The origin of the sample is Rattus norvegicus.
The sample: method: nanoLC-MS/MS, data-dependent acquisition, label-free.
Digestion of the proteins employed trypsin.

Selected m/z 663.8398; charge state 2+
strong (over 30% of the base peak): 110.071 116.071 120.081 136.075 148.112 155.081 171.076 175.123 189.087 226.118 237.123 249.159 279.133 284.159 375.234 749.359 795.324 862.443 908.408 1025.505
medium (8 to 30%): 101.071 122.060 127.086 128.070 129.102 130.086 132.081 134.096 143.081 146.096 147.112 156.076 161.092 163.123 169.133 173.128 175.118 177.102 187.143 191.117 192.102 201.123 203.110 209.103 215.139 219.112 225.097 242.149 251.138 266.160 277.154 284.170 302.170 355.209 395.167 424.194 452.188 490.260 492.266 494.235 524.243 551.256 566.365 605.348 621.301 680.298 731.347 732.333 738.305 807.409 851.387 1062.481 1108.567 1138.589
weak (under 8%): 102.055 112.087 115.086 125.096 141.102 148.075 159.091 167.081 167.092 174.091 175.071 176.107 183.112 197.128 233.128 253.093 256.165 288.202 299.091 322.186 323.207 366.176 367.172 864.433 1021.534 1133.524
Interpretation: STLYLQMDSLR
Chance of being right: 99%
Mods: none | Molecular formula: C57H95N15O19S | Calculated mass: 1325.6649 Da | Precursor error: +0.1 ppm | Matched intensity: 33% | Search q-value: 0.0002 | Stretches of unproven order: S1-T2
Peak labels: 284.16 [b3-H2O], 136.08 [Y immonium], 862.44 [y7], 1025.51 [y8], 749.36 [y6], 375.23 [y3], 171.08 [b2-H2O], 189.09 [b2], 621.30 [y5], 101.07 [Q immonium], 175.12 [y1], 161.09 [a2], 302.17 [b3], 1138.59 [y9], 490.26 [y4], 732.33 [y6-NH3], 731.35 [y6-H2O], 112.09 [R-NH3 immonium], 366.18 [y6-H2O++], 288.20 [y2]